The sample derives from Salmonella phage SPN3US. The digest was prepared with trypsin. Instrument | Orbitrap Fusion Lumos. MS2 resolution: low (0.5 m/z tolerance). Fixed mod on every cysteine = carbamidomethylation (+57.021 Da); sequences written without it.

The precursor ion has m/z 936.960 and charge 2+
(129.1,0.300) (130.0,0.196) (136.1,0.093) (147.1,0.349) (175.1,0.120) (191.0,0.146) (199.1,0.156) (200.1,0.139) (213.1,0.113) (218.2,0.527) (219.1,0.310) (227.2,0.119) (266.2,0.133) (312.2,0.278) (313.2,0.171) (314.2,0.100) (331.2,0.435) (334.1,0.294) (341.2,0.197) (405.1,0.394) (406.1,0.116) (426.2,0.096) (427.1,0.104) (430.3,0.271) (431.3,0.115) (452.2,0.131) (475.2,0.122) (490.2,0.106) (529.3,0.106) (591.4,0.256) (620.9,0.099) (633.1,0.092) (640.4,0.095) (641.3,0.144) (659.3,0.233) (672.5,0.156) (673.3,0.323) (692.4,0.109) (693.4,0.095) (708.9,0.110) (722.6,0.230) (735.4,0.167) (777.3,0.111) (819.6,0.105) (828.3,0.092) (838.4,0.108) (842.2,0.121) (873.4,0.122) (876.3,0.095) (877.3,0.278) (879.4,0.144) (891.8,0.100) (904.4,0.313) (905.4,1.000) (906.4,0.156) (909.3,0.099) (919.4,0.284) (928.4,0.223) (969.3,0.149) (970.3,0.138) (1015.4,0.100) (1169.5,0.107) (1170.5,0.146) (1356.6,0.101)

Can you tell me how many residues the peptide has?
Residue count: 17.

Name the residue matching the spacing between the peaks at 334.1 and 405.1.
Difference 71.0, in line with alanine (A) (residue mass 71.0).

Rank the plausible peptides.
1. M[+15.9949]ADAIDAHQPDYVVLAK, near certain, 99%

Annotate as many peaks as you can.
y2 at 218.2 | y3 at 331.2 | b4 at 405.1 | y1 at 147.1 | y8 at 904.4 | y1-H2O at 129.1 | b3 at 334.1 | y4 at 430.3 | b9 at 969.3 | a2 at 191.0 | b4 13C at 406.1 | y6 at 692.4 | y10 at 1169.5 | y5 at 529.3 | a5 at 490.2 | y11++ at 620.9 | imm. Y at 136.1 | b6 at 633.1

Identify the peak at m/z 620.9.
m/z 620.9 = y11++; the last 11 residues (AHQPDYVVLAK), charge 2+.

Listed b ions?
b3, b4, b6 and b9.

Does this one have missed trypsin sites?
None present.